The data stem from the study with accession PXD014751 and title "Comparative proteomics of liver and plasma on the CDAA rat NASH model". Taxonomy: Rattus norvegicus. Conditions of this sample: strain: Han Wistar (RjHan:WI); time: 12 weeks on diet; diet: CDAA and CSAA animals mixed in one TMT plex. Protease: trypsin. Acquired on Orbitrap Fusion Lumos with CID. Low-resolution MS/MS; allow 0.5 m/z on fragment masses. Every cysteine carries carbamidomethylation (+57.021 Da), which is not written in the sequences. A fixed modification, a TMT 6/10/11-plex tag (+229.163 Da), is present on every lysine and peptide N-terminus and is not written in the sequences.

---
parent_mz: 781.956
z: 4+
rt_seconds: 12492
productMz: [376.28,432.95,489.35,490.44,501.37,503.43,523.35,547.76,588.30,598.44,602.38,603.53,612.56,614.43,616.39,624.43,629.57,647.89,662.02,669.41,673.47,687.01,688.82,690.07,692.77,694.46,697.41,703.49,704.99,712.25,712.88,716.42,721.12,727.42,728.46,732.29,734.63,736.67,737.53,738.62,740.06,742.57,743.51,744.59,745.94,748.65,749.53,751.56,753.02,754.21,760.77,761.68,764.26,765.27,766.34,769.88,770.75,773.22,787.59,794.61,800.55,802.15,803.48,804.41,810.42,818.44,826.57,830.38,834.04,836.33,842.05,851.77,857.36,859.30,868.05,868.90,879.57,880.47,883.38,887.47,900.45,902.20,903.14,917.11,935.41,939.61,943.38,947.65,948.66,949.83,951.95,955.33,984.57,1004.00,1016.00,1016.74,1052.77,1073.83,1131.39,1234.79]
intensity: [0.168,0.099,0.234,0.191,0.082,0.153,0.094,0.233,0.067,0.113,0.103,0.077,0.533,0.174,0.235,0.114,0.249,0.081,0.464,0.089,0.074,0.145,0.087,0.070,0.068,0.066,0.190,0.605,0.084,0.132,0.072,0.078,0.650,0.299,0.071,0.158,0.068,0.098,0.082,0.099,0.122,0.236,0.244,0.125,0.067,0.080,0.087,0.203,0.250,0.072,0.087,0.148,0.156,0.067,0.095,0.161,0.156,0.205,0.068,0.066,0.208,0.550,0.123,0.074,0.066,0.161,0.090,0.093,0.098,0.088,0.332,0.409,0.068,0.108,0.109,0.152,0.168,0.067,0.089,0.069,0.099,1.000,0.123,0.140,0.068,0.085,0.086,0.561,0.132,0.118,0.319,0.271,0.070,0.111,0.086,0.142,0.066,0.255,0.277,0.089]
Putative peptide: SALILHDDEVTVTEDKINALIK [99%]
Chemical formula: C131[13C]12H241N30[15N]3O43; Monoisotopic mass: 3123.8000 Da; Cleavages seen: 16 of 21; Order taken from the database: S1-L3, T13-K16
What each peak is: 902.20 [y12++], 703.49 [b11-H2O++], 802.15 [y10++], 612.56 [b9++], 662.02 [b10++], 851.77 [y11++], 842.05 [b19+++], 951.95 [y13++], 727.42 [b5], 1131.39 [y16++], 1073.83 [y15++], 489.35 [y2], 547.76 [b8++], 614.43 [b4], 376.28 [y1], 602.38 [y3], 432.95 [b6++], 900.45 [y6], 501.37 [b3], 673.47 [y4], 728.46 [b5 iso1], 787.59 [y5]